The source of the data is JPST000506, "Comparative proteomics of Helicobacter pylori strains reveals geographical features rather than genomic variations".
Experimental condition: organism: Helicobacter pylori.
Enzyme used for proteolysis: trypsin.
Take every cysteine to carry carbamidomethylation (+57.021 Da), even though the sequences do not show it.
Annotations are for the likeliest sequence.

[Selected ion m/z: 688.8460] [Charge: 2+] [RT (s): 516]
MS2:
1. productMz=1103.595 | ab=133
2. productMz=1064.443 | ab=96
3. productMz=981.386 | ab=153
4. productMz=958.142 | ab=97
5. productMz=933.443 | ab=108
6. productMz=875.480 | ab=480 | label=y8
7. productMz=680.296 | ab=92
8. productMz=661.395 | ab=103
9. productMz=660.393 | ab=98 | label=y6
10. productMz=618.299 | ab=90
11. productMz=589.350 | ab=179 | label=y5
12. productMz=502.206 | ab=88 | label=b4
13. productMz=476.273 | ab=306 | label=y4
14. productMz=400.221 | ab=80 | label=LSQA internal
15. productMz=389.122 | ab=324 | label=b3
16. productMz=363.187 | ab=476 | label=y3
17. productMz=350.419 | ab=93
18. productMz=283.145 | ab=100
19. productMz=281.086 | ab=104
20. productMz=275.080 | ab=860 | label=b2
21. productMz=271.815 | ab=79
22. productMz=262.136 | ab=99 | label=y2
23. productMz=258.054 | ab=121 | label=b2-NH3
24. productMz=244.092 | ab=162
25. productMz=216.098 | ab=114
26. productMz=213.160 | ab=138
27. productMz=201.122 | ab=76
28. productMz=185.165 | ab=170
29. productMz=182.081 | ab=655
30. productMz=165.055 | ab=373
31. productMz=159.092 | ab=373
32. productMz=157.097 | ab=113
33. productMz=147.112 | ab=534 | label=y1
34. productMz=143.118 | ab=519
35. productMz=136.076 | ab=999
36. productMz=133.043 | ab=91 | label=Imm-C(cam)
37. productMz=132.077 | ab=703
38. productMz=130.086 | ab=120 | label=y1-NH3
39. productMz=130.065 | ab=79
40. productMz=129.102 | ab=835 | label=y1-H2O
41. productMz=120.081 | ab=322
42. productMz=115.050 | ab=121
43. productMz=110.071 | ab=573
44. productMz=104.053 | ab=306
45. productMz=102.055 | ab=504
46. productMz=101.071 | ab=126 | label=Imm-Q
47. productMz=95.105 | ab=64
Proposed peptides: {"NCNLSQALITDK": "99%"}
Mods: only the fixed ones | Formula: C56H97N17O21S | Error: +0.6 ppm | Matched intensity: 39% | Cleavages seen: 9 of 11 | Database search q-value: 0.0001 | Taxon: Helicobacter pylori